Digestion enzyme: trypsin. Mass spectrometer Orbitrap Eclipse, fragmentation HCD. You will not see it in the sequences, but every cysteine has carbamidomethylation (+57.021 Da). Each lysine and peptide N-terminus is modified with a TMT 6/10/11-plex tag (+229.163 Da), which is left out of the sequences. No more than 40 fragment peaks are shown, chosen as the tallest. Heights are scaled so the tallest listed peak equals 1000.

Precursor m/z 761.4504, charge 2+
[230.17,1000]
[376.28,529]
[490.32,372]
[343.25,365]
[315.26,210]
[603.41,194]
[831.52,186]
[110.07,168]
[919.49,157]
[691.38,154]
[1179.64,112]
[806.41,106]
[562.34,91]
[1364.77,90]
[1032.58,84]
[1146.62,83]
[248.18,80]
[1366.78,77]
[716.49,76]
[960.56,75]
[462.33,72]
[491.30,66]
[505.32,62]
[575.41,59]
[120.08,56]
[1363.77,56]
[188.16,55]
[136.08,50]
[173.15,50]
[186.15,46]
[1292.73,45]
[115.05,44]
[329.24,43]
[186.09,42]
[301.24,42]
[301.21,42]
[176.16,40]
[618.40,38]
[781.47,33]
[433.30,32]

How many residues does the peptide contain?
9 residues in total.

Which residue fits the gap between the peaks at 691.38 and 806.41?
It works out to 115.03, which fits aspartate (D) (residue mass 115.03).

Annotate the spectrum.
376.28 (y1 +K), 491.30 (y2 +D), 562.34 (y3 +A), 691.38 (y4 +E), 806.41 (y5 +D), 919.49 (y6 +L), 1032.58 (y7 +I), 1179.64 (y8 +F), 343.25 (b1 +L), 490.32 (b2 +F), 603.41 (b3 +I), 716.49 (b4 +L), 831.52 (b5 +D), 960.56 (b6 +E), 1146.62 (b8 +AD), 315.26 (a1), 462.33 (a2), 575.41 (a3), 120.08 (immonium F), 230.17 (intact tag)

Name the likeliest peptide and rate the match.
LFILDEADK (confidence 99%)

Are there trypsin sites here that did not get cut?
No.

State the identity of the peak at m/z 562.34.
The ion y3 gives the peak at m/z 562.34; it corresponds to the last 3 residues (ADK), charge 1+.

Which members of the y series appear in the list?
y1, y2, y3, y4, y5, y6, y7 and y8.

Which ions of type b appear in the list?
b1, b2, b3, b4, b5, b6 and b8.